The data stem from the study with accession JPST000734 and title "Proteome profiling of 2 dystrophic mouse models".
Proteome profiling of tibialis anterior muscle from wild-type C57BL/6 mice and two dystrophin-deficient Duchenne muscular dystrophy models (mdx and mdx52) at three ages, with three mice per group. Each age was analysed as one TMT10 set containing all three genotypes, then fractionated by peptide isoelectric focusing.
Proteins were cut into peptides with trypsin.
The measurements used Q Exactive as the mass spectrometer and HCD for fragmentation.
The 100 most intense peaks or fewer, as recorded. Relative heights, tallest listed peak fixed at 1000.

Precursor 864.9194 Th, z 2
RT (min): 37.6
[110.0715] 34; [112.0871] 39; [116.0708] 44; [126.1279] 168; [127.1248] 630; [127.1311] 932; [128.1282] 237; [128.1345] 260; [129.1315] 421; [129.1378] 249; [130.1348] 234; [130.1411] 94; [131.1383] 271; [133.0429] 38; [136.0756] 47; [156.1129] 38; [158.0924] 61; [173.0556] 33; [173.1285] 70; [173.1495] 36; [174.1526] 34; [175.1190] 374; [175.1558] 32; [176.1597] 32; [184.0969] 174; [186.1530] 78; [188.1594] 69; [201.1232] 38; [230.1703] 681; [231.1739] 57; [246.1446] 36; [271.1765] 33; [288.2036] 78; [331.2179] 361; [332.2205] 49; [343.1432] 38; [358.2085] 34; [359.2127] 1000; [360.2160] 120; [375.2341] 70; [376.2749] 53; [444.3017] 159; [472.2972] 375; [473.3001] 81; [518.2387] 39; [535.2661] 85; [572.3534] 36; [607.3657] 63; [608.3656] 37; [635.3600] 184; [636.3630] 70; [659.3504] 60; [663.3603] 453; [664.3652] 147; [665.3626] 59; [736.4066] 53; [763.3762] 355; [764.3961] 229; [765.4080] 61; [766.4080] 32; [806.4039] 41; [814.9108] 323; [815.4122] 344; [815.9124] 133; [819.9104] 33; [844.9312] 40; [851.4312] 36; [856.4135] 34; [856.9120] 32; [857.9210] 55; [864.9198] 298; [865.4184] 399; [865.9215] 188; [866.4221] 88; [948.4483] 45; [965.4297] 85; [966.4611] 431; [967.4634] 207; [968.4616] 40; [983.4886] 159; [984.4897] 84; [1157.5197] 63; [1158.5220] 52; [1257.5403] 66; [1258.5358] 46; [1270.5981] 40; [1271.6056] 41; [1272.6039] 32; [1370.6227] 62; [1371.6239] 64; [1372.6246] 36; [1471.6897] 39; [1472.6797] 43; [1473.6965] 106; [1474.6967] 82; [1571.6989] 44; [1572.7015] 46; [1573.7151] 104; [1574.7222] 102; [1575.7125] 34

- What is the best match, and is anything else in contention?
  (tmt)-EIYESDK(succ)C(cam)SIR
Reliability: 90%

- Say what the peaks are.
    175.1190 y1
  288.2036 y2
  375.2341 y3
  535.2661 y4
  763.3762 y5
  965.4297 y7
  1257.5403 y9
  1370.6227 y10
  359.2127 b1
  472.2972 b2
  635.3600 b3
  764.3961 b4
  851.4312 b5
  966.4611 b6
  158.0924 y1-NH3
  271.1765 y2-NH3
  358.2085 y3-NH3
  518.2387 y4-NH3
  948.4483 b6-H2O
  331.2179 a1
  444.3017 a2
  607.3657 a3
  736.4066 a4
  856.4135 precursor-NH3^2+
  864.9198 precursor^2+
  173.1285 SI-CO internal
  201.1232 SI internal
  112.0871 imm. R-NH3
  133.0429 imm. C(cam)
  136.0756 imm. Y
  230.1703 intact tag
  126.1279 reporter ion
  127.1248 reporter ion
  127.1311 reporter ion
  128.1282 reporter ion
  128.1345 reporter ion
  129.1315 reporter ion
  129.1378 reporter ion
  130.1348 reporter ion
  130.1411 reporter ion
  131.1383 reporter ion
  231.1739 intact tag 13C
  332.2205 a1 13C
  360.2160 b1 13C
  473.3001 b2 13C
  608.3656 a3 13C
  636.3630 b3 13C
  856.9120 precursor-NH3^2+ 13C
  865.4184 precursor^2+ 13C
  865.9215 precursor^2+ 13C2
  866.4221 precursor^2+ 13C3
  967.4634 b6 13C
  968.4616 b6 13C2
  1258.5358 y9 13C
  1371.6239 y10 13C
  1372.6246 y10 13C2

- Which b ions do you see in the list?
  b1, b2, b3, b4, b5 and b6.

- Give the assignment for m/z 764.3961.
  The ion observed at m/z 764.3961 is b4. It represents the first 4 residues (EIYE), charge 1+.

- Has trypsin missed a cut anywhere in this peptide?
  No site was missed.